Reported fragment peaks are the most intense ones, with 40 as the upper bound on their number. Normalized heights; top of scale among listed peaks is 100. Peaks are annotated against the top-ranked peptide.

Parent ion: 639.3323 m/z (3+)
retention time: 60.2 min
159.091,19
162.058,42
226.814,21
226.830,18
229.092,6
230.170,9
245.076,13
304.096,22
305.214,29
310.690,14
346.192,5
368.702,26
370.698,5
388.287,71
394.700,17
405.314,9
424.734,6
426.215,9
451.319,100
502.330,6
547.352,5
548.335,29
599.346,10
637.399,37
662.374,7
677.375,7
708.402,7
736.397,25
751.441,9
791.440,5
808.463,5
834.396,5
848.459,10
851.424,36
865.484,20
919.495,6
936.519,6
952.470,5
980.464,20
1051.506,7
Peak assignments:
  159.09 imm. W
  162.06 a_1
  229.09 internal GGN
  245.08 internal DE
  304.10 b_2
  305.21 intact tag
  310.69 y_2-NH3++
  368.70 b_3++
  424.73 y_5-NH3++
  426.22 b_4++
  451.32 y_1
  547.35 internal NK[TMTpro]
  548.34 internal K[TMTpro]D
  637.40 y_2
  662.37 internal NK[TMTpro]D
  677.38 internal K[TMTpro]DE
  708.40 a_3
  736.40 b_3
  751.44 y_3
  791.44 y_4-NH3
  808.46 y_4
  834.40 b_4-NH3
  848.46 y_5-NH3
  851.42 b_4
  865.48 y_5
  919.50 y_6-NH3
  936.52 y_6
  952.47 a_5
  980.46 b_5
  1051.51 b_6
Rank 1: [Acetyl]-M[Oxidation]NK[TMTpro]DEAGGNWK[TMTpro]
Certainty: very strong, 99%
Precursor error: -0.2 ppm; Matched intensity: 76%; Backbone bonds with an ion: 9 of 10; Residues the ladder does not order: M1-N2

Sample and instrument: For digestion, trypsin was used. Measurements were performed with Orbitrap Fusion Lumos as the instrument.